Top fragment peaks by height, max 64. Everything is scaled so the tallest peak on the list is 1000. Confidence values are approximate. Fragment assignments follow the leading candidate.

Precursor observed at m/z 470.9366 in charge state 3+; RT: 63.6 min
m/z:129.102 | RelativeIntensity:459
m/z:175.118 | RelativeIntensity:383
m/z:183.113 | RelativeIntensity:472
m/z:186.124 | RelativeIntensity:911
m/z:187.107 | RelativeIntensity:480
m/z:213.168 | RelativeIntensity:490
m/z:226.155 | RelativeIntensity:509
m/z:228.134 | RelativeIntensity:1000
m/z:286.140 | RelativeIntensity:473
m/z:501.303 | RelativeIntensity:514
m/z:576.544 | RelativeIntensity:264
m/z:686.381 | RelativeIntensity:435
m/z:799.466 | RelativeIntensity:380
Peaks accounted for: 501.303 -> y4 | 686.381 -> y6 +AN | 799.466 -> y7 +L | 228.134 -> b2 +LN | 129.102 -> y1-H2O | 286.140 -> int. VAD
Assignment: LNVADVLANPKEK, highly likely
PTMs: none
Formula: C62H107N17O20
Calculated mass: 1409.7878 Da
Precursor error: +0.1 ppm
Matched intensity: 48%
Backbone bonds with an ion: 4 of 12
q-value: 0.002
Observed mass: 1409.788 Da
Stretches of unproven order: L1-N2, V3-V6, A8-N9, P10-K13

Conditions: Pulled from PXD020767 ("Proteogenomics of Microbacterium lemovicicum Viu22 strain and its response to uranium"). Taxonomy: Microbacterium sp. LEw-1055. Shotgun proteomics of the bacterium Microbacterium lemovicicum Viu22 exposed to 10 µM uranyl nitrate versus an untreated control, sampled at 30 min, 4 h and 24 h. Proteins were identified against a database derived from the strain's complete genome. Sample conditions: strain: Viu22. The digesting enzyme was trypsin. Acquisition was done on Q Exactive HF.